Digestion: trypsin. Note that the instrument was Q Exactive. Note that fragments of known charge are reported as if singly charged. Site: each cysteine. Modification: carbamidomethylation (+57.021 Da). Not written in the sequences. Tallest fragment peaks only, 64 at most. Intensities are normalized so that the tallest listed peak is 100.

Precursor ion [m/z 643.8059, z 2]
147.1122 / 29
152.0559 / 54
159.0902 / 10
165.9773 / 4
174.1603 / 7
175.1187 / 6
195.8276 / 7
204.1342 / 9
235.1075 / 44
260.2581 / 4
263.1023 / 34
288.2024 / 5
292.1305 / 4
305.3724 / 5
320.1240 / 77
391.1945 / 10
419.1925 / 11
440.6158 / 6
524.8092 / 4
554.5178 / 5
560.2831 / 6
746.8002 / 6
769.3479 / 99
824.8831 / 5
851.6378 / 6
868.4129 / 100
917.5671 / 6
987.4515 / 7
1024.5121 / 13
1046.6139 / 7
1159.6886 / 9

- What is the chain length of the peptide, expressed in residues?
  Residue count: 12.

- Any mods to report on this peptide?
  Modifications to report: none.

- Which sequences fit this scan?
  {"DFGVVGAYSSER": "99%"}

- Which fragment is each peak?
  175.1187 is y_1, 391.1945 is y_3, 769.3479 is y_7, 868.4129 is y_8, 1024.5121 is y_10, 263.1023 is b_2, 320.1240 is b_3, 419.1925 is b_4, 235.1075 is a_2, 292.1305 is a_3

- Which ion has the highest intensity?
  m/z 868.4129: y_8, the last 8 residues (VGAYSSER), charge 1+.

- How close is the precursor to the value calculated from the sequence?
  Since the calculated m/z is 643.8042, the error works out to +2.6 ppm.